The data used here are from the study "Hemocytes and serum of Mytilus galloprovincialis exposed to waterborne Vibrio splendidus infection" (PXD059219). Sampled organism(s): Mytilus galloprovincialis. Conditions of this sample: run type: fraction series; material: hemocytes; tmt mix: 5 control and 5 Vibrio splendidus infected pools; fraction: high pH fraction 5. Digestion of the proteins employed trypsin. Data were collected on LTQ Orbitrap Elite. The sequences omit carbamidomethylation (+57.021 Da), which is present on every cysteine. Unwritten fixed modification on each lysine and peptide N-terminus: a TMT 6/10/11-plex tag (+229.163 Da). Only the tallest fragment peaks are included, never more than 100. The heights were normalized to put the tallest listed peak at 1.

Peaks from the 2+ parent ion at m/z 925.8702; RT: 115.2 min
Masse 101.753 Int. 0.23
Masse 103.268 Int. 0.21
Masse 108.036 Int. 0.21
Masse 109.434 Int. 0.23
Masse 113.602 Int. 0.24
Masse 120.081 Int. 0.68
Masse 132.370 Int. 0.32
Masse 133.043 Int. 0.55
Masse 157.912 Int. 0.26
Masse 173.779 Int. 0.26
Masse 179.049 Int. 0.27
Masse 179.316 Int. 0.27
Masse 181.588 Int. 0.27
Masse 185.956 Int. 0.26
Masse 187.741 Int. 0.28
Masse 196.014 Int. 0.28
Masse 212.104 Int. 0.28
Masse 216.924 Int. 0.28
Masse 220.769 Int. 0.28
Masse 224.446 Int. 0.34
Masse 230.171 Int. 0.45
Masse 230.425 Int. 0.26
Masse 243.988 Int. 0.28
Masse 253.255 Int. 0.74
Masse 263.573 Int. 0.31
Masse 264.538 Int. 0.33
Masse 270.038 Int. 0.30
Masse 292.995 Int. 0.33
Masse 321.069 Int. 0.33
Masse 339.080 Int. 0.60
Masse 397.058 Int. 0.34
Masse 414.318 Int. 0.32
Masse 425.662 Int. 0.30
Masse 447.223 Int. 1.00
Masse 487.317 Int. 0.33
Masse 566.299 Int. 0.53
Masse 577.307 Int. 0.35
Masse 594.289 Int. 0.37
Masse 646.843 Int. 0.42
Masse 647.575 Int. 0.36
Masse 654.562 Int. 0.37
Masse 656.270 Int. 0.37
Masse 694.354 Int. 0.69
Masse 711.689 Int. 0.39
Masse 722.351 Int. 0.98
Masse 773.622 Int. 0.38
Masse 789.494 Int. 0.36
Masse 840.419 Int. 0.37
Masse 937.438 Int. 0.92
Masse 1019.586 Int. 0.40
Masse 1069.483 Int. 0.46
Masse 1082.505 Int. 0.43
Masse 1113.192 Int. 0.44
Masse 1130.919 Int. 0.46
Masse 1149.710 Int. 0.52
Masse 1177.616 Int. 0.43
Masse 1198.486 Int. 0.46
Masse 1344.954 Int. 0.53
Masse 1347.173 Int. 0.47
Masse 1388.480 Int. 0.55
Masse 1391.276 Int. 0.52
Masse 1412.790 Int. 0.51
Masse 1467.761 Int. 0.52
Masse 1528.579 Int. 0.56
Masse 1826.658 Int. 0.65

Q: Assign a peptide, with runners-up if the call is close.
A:
* GCFQTNCGPNFCC [99%]

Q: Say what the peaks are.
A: 179.049: y1, 339.080: y2, 447.223: b2, 594.289: b3, 722.351: b4, 937.438: b6, 321.069: y2-H2O, 566.299: a3, 694.354: a4, 120.081: Imm-F, 133.043: Imm-C(cam), 230.171: cleaved tag

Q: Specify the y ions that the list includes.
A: y1 and y2.

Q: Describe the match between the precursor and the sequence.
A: Against the calculated m/z of 925.8676, the error is +2.8 ppm.

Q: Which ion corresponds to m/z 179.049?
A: It is y1 at m/z 179.049: the last residue (C), charge 1+.